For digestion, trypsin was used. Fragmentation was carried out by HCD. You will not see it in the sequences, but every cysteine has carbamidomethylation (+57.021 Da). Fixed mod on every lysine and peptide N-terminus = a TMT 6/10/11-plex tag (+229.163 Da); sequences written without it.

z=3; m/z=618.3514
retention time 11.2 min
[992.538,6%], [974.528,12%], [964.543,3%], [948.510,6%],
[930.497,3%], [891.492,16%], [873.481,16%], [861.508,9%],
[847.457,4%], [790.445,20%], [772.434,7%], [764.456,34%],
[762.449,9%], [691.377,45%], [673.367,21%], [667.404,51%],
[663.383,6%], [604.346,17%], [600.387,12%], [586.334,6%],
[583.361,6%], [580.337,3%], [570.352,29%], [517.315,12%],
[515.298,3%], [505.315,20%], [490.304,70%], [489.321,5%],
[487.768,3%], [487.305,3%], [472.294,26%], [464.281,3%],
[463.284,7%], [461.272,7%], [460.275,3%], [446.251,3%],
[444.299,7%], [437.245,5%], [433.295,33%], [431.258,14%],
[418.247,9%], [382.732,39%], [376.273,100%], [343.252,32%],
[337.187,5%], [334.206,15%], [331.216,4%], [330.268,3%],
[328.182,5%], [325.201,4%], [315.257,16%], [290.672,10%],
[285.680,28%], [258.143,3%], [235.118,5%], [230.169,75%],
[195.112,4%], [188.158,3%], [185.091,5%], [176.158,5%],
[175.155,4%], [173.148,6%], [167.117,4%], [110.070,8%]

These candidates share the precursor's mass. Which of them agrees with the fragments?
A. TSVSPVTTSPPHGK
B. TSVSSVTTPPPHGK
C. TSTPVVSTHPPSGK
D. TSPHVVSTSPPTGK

B, sequence TSVSSVTTPPPHGK. The b and y ions that match come to 12 for A, 18 for B, 4 for C and 5 for D.

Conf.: confident, 99%
Fragment annotation: y1 = 376.27, y2 = 433.30, y3 = 570.35, y3^2+ = 285.68, y4 = 667.40, y4^2+ = 334.21, y5 = 764.46, y5^2+ = 382.73, y6 = 861.51, y6^2+ = 431.26, y11^3+ = 446.25, b1 = 331.22, b2 = 418.25, b3 = 517.32, b4 = 604.35, b5 = 691.38, b6 = 790.45, b7 = 891.49, b8 = 992.54, b4-H2O = 586.33, b5-H2O = 673.37, b6-H2O = 772.43, b7-H2O = 873.48, b8-H2O = 974.53, a3 = 489.32, a5 = 663.38, a6 = 762.45, a8 = 964.54, PP-CO internal = 167.12, PP internal = 195.11, PH internal = 235.12, imm(H) = 110.07, intact tag = 230.17